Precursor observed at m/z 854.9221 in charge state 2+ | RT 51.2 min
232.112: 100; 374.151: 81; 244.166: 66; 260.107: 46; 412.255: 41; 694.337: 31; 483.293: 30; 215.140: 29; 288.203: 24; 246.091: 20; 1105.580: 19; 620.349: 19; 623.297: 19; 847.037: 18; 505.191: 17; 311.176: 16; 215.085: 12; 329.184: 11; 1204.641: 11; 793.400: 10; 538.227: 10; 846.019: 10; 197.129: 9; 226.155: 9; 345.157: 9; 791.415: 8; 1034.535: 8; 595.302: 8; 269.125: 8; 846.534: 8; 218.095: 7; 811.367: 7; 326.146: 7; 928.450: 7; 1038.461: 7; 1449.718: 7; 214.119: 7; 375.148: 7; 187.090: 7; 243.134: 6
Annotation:
214.119: int(VN)
218.095: int(NM-CO)
226.155: y2-H2O
232.112: a2
244.166: y2
246.091: int(NM)
260.107: b2
345.157: int(VNM)
374.151: b3
412.255: y4
483.293: y5
505.191: b4
620.349: y6
1034.535: y9
1105.580: y10
1204.641: y11
1449.718: y13
Call: C(cam)VNMVADLWHAPAPK
Certainty: very strong, 99%
PTMs: carbamidomethylation on C1
Precursor mass error: +4.2 ppm
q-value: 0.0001

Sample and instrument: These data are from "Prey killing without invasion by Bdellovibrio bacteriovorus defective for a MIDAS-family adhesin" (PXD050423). Sample details: organism: Escherichia coli prey with Bdellovibrio bacteriovorus predator; strain: B. bacteriovorus HD100 Δbd0875 on E. coli S17-1; material: empty bdelloplasts enriched by Percoll gradient; genotype: predator deletion of bd0875 (MIDAS adhesin). Digested with trypsin. Precursors were fragmented using HCD; instrument: Q Exactive.